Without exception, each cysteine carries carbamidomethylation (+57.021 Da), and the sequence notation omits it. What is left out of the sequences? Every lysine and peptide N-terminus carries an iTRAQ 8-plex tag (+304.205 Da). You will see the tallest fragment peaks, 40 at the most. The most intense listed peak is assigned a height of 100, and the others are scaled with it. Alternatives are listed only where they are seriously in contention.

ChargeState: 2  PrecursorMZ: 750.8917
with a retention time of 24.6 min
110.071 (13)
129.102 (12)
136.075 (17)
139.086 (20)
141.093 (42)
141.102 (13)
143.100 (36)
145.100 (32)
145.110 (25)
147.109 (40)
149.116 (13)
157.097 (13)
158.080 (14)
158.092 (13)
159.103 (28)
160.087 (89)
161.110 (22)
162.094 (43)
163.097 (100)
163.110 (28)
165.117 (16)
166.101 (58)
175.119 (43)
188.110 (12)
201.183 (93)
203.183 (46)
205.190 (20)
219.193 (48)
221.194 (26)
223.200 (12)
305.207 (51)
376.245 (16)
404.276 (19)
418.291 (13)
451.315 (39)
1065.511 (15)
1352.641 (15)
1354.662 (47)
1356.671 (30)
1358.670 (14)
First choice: MYSPSTLAGNR (confidence 60%)
Ion assignments:
y1 +R	175.119
y10	1065.511
y1-NH3	158.092
Y immonium	136.075

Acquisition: Species of origin: Microcystis aeruginosa. Cells ground in liquid nitrogen, TCA/acetone precipitation, SDT lysis, FASP trypsin digestion, 8-plex iTRAQ labelling, pooled, SCX fractionation into 15 fractions, C18 nanoLC-MS/MS (60 min) on Q Exactive, positive mode, top-10 HCD. Recorded for this sample: strain: FACHB-905; material: cells; medium: BG-11 with varied phosphorus; time: 7 days; mixed conditions: phosphorus 5.4 mg/L (2 replicates), 0.054 mg/L (3 replicates), 0 mg/L (3 replicates); fraction: SCX fraction 10. The sample was digested using trypsin. The mass spectrometer used was Q Exactive HF, with HCD as the fragmentation method.